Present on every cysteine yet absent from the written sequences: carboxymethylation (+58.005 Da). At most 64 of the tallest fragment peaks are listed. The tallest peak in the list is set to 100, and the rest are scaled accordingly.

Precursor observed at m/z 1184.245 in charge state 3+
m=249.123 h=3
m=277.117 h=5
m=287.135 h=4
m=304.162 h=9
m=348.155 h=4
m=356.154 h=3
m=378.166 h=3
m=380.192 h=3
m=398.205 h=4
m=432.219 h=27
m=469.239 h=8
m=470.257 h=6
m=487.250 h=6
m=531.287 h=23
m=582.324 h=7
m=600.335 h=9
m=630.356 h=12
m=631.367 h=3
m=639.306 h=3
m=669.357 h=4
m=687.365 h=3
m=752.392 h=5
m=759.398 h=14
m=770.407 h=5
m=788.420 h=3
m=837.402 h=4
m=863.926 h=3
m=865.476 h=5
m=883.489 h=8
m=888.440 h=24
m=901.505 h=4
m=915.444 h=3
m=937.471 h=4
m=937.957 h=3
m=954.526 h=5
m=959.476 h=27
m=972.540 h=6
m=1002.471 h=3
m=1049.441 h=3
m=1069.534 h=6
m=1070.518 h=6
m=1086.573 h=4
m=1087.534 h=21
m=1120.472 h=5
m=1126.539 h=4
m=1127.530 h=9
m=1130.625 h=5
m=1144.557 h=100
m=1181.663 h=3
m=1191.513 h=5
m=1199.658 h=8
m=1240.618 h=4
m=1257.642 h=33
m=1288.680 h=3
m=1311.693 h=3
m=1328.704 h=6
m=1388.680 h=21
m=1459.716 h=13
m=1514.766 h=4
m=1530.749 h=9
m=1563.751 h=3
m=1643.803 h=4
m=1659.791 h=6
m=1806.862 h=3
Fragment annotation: internal-TF (249.123), internal-FE (277.117), b4 (287.135), y2 (304.162), internal-FEA (348.155), b5-H2O (356.154), internal-ETF (378.166), y3 (432.219), b6-H2O (469.239), b6 (487.250), y4 (531.287), b7-H2O (582.324), b7 (600.335), y5 (630.356), b8-H2O (669.357), b8 (687.365), y6 (759.398), b9-H2O (770.407), b9 (788.420), b10-H2O (883.489), y7 (888.440), b10 (901.505), b11-H2O (954.526), y8 (959.476), b11 (972.540), y9-NH3 (1070.518), b12 (1086.573), y9 (1087.534), y10-H2O (1126.539), y10-NH3 (1127.530), y10 (1144.557), b13 (1199.658), y11-NH3 (1240.618), y11 (1257.642), b14 (1328.704), y12 (1388.680), y13 (1459.716), b16 (1514.766), y14 (1530.749), b17 (1643.803), y15 (1659.791), y16 (1806.862)
What it could be:
* ASGASILSTLANLEGEETFEAAMLGQAEEVVQER: 99%
Modified residues: none; Explained intensity: 85%; Cleavages seen: 27 of 33; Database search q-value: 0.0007; Source protein: T-complex protein 1 subunit alpha (TCP1, U3CAP4); Location: 322-355; Neutral mass: 3549.713 Da; Order taken from the database: A1-A4, S5-I6, G15-E16, E33-R34

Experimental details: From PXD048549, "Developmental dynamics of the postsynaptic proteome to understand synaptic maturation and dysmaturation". The study covers Callithrix jacchus and Mus musculus. Sample conditions: health: normal; time: adult; extract: postsynaptic density fraction. The peptides come from proteins digested with trypsin. Run on Q Exactive HF-X, fragmented with HCD.